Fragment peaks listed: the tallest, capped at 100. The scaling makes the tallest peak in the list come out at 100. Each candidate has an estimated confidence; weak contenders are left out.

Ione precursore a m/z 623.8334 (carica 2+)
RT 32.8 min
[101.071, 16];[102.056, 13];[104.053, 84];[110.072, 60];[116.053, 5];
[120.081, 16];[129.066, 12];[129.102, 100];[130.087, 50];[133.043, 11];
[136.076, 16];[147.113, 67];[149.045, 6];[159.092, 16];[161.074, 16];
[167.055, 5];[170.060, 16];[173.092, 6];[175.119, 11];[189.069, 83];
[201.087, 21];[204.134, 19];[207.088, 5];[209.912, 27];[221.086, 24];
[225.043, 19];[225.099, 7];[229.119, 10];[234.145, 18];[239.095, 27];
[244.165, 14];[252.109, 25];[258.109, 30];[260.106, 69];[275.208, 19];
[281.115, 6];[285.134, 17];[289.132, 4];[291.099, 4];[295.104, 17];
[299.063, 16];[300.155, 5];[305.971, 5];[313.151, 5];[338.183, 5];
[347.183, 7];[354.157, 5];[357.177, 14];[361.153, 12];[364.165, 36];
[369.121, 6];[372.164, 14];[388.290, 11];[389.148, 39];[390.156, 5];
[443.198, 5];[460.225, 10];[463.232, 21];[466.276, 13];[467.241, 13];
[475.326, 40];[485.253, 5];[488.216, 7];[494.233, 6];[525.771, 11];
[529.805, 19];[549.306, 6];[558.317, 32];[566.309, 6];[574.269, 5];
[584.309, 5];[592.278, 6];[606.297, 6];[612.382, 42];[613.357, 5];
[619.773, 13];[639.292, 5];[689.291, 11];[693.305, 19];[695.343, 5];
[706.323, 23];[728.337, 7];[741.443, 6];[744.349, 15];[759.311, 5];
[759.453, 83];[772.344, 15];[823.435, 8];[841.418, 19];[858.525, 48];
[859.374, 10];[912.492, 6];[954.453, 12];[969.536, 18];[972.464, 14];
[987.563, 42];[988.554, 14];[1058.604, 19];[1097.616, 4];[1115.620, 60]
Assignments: int(GA-CO) at 101.071 | imm E at 102.056 | imm M at 104.053 | imm H at 110.072 | imm F at 120.081 | int(GA) at 129.066 | y1-H2O at 129.102 | y1-NH3 at 130.087 | y1 at 147.113 | a2 at 161.074 | int(AE-CO) at 173.092 | b2 at 189.069 | int(AE) at 201.087 | int(HS-H2O) at 207.088 | int(HS) at 225.099 | int(EV) at 229.119 | int(GAE) at 258.109 | b3 at 260.106 | y2 at 275.208 | int(FH) at 285.134 | int(AEV) at 300.155 | int(HSL) at 338.183 | int(FHS-H2O) at 354.157 | int(GAEV) at 357.177 | a4 at 361.153 | int(FHS) at 372.164 | y3 at 388.290 | b4 at 389.148 | a5 at 460.225 | int(HSLK) at 466.276 | y4 at 475.326 | int(FHSL) at 485.253 | b5 at 488.216 | y9++ at 529.805 | y10-H2O++ at 549.306 | y10++ at 558.317 | y5 at 612.382 | y6-H2O at 741.443 | a7 at 744.349 | y6 at 759.453 | b7 at 772.344 | y7 at 858.525 | b8 at 859.374 | b9-H2O at 954.453 | b9 at 972.464 | y8 at 987.563 | y9 at 1058.604 | y10-H2O at 1097.616 | y10 at 1115.620
Candidate peptides:
  MGAEVFHSLKK: 99%
Chemical formula: C56H91N15O15S | Calculated mass: 1245.6540 Da | Precursor mass error: -1.4 ppm | Matched intensity: 68% | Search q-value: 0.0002 | Protein: Enolase (eno, Q181T5) | Protein positions: 181-191 | Organism: Clostridioides difficile | Measured neutral mass: 1245.652 Da | Order not shown by the fragments: none

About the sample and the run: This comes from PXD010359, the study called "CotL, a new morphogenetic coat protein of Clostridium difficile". Taxon: Clostridioides difficile 630. Experimental condition: strain: 630; material: spores; extract: total spore proteins, urea 8 M. Cleaved with trypsin. The spectra come from Q Exactive HF, and fragmentation was by HCD.